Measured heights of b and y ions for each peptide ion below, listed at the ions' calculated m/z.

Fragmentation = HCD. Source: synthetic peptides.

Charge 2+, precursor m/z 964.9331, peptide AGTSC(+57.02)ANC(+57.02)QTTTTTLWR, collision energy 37
> 175.119: 64% [y(1)]
> 230.114: 18% [b(3)]
> 361.198: 40% [y(2)]
> 474.282: 26% [y(3)]
> 575.330: 44% [y(4)]
> 676.378: 35% [y(5)]
> 777.425: 44% [y(6)]
> 878.473: 55% [y(7)]
> 979.521: 100% [y(8)]
> 1107.579: 63% [y(9)]
> 1267.610: 77% [y(10)]
> 1381.653: 94% [y(11)]
> 1452.690: 54% [y(12)]
> 1857.822: 11% [y(16)]

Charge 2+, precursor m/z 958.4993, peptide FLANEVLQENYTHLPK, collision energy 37
> 147.113: 19% [y(1)]
> 244.166: 86% [y(2)]
> 261.160: 100% [b(2)]
> 332.197: 23% [b(3)]
> 357.250: 21% [y(3)]
> 446.240: 9% [b(4)]
> 494.309: 27% [y(4)]
> 575.282: 22% [b(5)]
> 595.356: 15% [y(5)]
> 674.351: 6% [b(6)]
> 872.462: 11% [y(7)]
> 1001.505: 17% [y(8)]
> 1129.564: 19% [y(9)]
> 1242.648: 33% [y(10)]
> 1341.716: 11% [y(11)]
> 1470.759: 6% [y(12)]
> 1655.839: 4% [y(14)]

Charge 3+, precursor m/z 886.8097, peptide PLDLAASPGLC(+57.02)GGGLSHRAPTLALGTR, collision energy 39
> 175.119: 23% [y(1)]
> 211.144: 20% [b(2)]
> 276.167: 2% [y(2)]
> 326.171: 100% [b(3)]
> 333.188: 5% [y(3)]
> 439.255: 12% [b(4)]
> 446.272: 5% [y(4)]
> 510.292: 7% [b(5)]
> 517.309: 4% [y(5)]
> 581.329: 2% [b(6)]
> 596.849: 2% [y(11)++]
> 630.393: 2% [y(6)]
> 725.418: 2% [y(14)++]
> 782.439: 4% [y(16)++]
> 802.398: 2% [b(17)++]
> 828.494: 8% [y(8)]
> 862.455: 3% [y(17)++]
> 899.531: 11% [y(9)]
> 947.507: 2% [y(19)++]
> 996.034: 15% [y(20)++]
> 1039.550: 9% [y(21)++]
> 1075.068: 4% [y(22)++]
> 1110.587: 3% [y(23)++]

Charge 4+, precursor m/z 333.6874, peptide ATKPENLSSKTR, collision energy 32
> 173.092: 2% [b(2)]
> 175.119: 26% [y(1)]
> 246.150: 4% [y(4)++]
> 276.167: 27% [y(2)]
> 289.666: 7% [y(5)++]
> 344.521: 6% [y(9)+++]
> 346.208: 4% [y(6)++]
> 403.230: 8% [y(7)++]
> 404.262: 17% [y(3)]
> 467.751: 7% [y(8)++]
> 491.294: 49% [y(4)]
> 516.278: 39% [y(9)++]
> 578.326: 100% [y(5)]
> 580.325: 4% [y(10)++]
> 691.410: 32% [y(6)]
> 805.453: 86% [y(7)]
> 934.495: 56% [y(8)]

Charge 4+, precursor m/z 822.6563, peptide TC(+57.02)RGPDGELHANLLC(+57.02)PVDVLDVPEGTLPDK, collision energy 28
> 147.113: 2% [y(1)]
> 262.140: 1% [y(2)]
> 359.193: 19% [y(3)]
> 428.724: 30% [y(8)++]
> 472.277: 4% [y(4)]
> 478.258: 4% [y(9)++]
> 565.596: 6% [b(15)+++]
> 573.324: 1% [y(5)]
> 592.314: 2% [y(11)++]
> 597.770: 1% [b(11)++]
> 597.947: 2% [b(16)+++]
> 630.346: 6% [y(6)]
> 630.970: 3% [b(17)+++]
> 654.791: 4% [b(12)++]
> 669.312: 10% [b(18)+++]
> 687.288: 4% [b(6)]
> 702.335: 6% [b(19)+++]
> 711.333: 13% [b(13)++]
> 759.388: 7% [y(7)]
> 767.875: 37% [b(14)++]
> 797.422: 4% [y(15)++]
> 847.891: 100% [b(15)++]
> 856.441: 97% [y(8)]
> 877.438: 2% [y(16)++]
> 945.951: 19% [b(17)++]
> 955.509: 11% [y(9)]
> 986.436: 2% [b(9)]
> 1003.465: 62% [b(18)++]
> 1052.999: 21% [b(19)++]
> 1070.536: 32% [y(10)]
> 1109.541: 2% [b(20)++]
> 1167.054: 24% [b(21)++]
> 1183.620: 12% [y(11)]
> 1216.589: 10% [b(22)++]
> 1282.689: 3% [y(12)]
> 1397.716: 7% [y(13)]

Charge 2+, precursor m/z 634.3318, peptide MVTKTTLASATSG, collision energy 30
> 163.071: 100% [y(2)]
> 231.116: 73% [b(2)]
> 264.119: 68% [y(3)]
> 332.164: 14% [b(3)]
> 335.156: 8% [y(4)]
> 388.223: 5% [b(7)++]
> 422.188: 10% [y(5)]
> 423.741: 9% [b(8)++]
> 460.259: 5% [b(4)]
> 467.257: 32% [b(9)++]
> 493.225: 7% [y(6)]
> 502.776: 10% [b(10)++]
> 553.300: 27% [b(11)++]
> 561.307: 11% [b(5)]
> 606.309: 4% [y(7)]
> 662.354: 9% [b(6)]
> 775.438: 32% [b(7)]
> 846.475: 47% [b(8)]
> 933.507: 29% [b(9)]
> 936.500: 5% [y(10)]
> 1004.544: 33% [b(10)]
> 1037.547: 20% [y(11)]
> 1105.592: 9% [b(11)]
> 1136.616: 4% [y(12)]

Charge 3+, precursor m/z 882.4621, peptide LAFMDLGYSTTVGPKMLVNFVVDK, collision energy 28
> 147.113: 4% [y(1)]
> 185.128: 18% [b(2)]
> 262.140: 4% [y(2)]
> 332.197: 22% [b(3)]
> 361.208: 5% [y(3)]
> 578.264: 10% [b(5)]
> 607.345: 4% [y(5)]
> 691.348: 5% [b(6)]
> 867.977: 25% [y(16)++]
> 949.508: 27% [y(17)++]
> 978.019: 100% [y(18)++]
> 1034.561: 37% [y(19)++]
> 1092.074: 85% [y(20)++]
> 1157.595: 37% [y(21)++]
> 1231.129: 24% [y(22)++]
> 1266.647: 12% [y(23)++]
> 1289.729: 4% [y(11)]
> 1346.750: 8% [y(12)]